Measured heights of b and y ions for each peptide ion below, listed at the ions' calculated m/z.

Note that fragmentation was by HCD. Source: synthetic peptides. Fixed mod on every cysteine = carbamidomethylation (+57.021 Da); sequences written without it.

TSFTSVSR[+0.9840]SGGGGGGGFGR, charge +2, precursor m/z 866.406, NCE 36
865.391/100% y11
778.359/47% y10
1109.508/40% y13
721.338/15% y9
336.155/13% b3
189.087/12% b2
664.316/11% y8
779.350/10% b18++
1022.476/10% y12
1295.609/10% y15
1208.577/9% y14
232.140/7% y2
437.203/7% b4
607.295/7% y7
175.119/6% y1
550.273/6% y6
1296.582/5% b15
436.230/4% y4
493.252/4% y5
1396.656/4% y16
379.209/3% y3
524.235/3% b5
623.304/2% b6

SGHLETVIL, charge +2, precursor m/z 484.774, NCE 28
724.362/100% b7
132.102/49% y1
837.446/34% b8
625.294/33% b6
245.186/32% y2
524.246/14% b5
395.204/9% b4
282.120/7% b3
362.685/3% b7++

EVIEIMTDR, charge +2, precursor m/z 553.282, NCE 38
764.361/100% y6
635.318/91% y5
175.119/70% y1
522.234/68% y4
877.445/68% y7
229.118/36% b2
391.194/25% y3
290.146/6% y2
342.202/5% b3
471.245/4% b4
976.513/2% y8

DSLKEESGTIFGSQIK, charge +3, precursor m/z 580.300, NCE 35
679.377/100% y6
532.309/76% y5
147.113/21% y1
260.197/14% y2
340.192/13% y6++
475.287/12% y4
792.461/12% y7
947.432/11% b9
702.330/8% b6
203.066/7% b2
846.384/7% b8
573.288/6% b5
893.509/5% y8
388.255/4% y3
474.219/4% b9++
789.362/4% b7
444.245/3% b4
1060.516/3% b10
316.150/2% b3
604.296/2% b11++
396.734/1% y7++
712.375/1% y13++

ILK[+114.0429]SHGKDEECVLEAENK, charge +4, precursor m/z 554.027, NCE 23
755.870/100% b12++
703.362/84% y6
590.278/83% y5
706.335/72% b11++
461.235/31% y4
471.226/27% b11+++
504.249/26% b12+++
352.185/22% y6++
541.943/13% b13+++
626.320/13% b10++
812.412/11% b13++
802.430/9% y7
261.156/7% y2
584.958/7% b14+++
662.978/5% y16+++
390.198/4% y3
700.672/4% y17+++
227.175/3% b2
417.882/3% b10+++
876.933/3% b14++
147.113/2% y1
295.643/2% y5++
401.719/2% y7++
481.734/2% y8++
561.799/2% b9++
608.637/2% b15+++
231.121/1% y4++
553.254/1% y14+++
962.461/1% y8

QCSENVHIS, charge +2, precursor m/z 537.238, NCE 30
785.379/100% y7
110.071/94% H immonium
356.193/67% y3
569.304/46% y5
428.174/34% b7++
698.347/27% y6
219.134/25% y2
289.096/23% b2
945.409/21% y8
455.261/19% y4
106.050/14% y1
718.282/13% b6
473.208/10% y8++
484.716/7% b8++

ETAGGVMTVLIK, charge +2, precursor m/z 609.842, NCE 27
704.438/100% y6
988.586/65% y10
917.549/63% y9
860.527/35% y8
803.506/28% y7
147.113/25% y1
573.397/21% y5
373.281/16% y3
231.098/14% b2
260.197/13% y2
472.349/8% y4
416.178/4% b5
494.797/4% y10++
302.135/3% b3
359.156/3% b4
515.246/3% b6

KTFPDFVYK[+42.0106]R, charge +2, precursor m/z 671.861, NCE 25
966.504/100% y7
557.290/48% y8++
1214.620/45% y9
1113.573/38% y8
377.218/26% b3
483.756/23% y7++
754.425/23% y5
230.150/14% b2
589.298/14% b5
508.288/9% y3
607.356/8% y4
869.452/8% y6
175.119/7% y1
607.814/3% y9++
835.435/3% b7
1168.604/3% b9
345.224/2% y2
736.366/2% b6